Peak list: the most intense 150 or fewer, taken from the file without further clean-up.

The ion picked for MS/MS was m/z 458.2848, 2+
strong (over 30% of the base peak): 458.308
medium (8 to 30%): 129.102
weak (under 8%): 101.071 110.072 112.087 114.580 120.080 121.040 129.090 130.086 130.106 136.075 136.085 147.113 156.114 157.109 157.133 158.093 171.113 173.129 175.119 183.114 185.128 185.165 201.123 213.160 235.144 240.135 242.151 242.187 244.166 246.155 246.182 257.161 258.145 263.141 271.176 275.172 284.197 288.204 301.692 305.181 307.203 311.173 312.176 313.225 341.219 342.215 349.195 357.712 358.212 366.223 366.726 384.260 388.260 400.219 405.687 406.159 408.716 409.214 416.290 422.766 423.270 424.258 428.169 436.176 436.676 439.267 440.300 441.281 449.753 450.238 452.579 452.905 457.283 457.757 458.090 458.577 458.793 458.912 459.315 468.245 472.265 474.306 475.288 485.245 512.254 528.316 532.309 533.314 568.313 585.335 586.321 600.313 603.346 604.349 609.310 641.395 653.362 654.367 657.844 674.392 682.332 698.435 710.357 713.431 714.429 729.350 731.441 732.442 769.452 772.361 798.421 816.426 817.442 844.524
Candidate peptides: {"ALKAGSIQK": "99%"}
Elemental formula: C40H74N12O12; Monoisotopic mass: 914.5549 Da; Precursor mass error: +0.1 ppm; Share of listed intensity explained: 28%; Cleavages seen: 8 of 8; Source protein: Methylmalonyl-CoA mutase (Amuc_1984, B2UNS9); Neutral mass: 914.555 Da
Assigned peaks:
ion	m/z
y1-H2O	129.102
y6	603.346
y7	731.441
y7(2+)	366.223
a2	157.133
b5	441.281
y5	532.309
y2-H2O	257.161
y1	147.113
y6 13C	604.349
y7-NH3(2+)	357.712
b2	185.128
y8(2+)	422.766
y7 13C	732.442
y2-NH3	258.145
y7(2+) 13C	366.726
b4	384.260
y6-H2O	585.335
y1-NH3	130.086
y2	275.172
y8(2+) 13C	423.270
immonium Q	101.071
b7	641.395
y6-NH3	586.321
y7-NH3(2+) 13C	358.212
int. LK	242.187
y5 13C	533.314
b6	528.316
y1-H2O 13C	130.106
y7-H2O	713.431
y4	475.288
y3	388.260
int. IQ	242.151
y8	844.524
b8	769.452
b3	313.225
int. SI-H2O	183.114
b5-NH3	424.258
int. SI-CO	173.129
int. SI	201.123

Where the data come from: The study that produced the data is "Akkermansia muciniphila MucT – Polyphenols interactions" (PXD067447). Organism: Akkermansia muciniphila ATCC BAA-835. Sample conditions: strain: MucT (ATCC BAA-835); material: cells; medium: basal medium; treatment: vehicle control; time: 21 h. Protein digestion was performed with trypsin. Data were collected with HCD fragmentation on Orbitrap Exploris 480.